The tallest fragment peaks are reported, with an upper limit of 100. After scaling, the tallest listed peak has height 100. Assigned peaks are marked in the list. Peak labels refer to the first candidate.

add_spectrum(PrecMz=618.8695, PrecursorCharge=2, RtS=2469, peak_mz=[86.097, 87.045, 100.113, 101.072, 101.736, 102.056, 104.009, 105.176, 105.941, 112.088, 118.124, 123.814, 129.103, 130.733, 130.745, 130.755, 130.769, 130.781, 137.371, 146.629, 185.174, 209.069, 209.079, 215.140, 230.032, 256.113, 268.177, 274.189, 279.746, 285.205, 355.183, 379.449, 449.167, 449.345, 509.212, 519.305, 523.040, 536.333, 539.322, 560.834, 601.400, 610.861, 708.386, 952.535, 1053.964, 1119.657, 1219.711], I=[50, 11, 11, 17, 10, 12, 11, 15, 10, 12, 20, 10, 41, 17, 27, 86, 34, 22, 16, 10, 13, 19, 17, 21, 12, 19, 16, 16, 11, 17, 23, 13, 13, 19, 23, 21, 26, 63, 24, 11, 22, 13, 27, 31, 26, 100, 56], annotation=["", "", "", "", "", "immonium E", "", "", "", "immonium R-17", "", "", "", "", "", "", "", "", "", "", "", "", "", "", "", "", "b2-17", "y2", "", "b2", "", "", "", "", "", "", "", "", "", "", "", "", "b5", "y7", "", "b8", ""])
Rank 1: KRFFEVRRV
ID confidence: 0.95
Other candidates: -
Mods: none
Error: -0.5 ppm
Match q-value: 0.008
Species: Homo sapiens

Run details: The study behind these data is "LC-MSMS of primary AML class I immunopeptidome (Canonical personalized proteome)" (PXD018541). The origin of the sample is Homo sapiens. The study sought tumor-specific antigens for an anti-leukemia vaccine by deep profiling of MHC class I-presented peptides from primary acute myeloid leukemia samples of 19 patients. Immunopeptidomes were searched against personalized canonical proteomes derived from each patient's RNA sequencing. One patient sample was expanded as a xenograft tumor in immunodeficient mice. Sample conditions: material: leukemic blasts; clinical group: acute myeloid leukemia; extract: MHC class I peptides. Data were acquired on peptides that had not been treated with a protease. Tandem mass spectra were obtained on Q Exactive HF.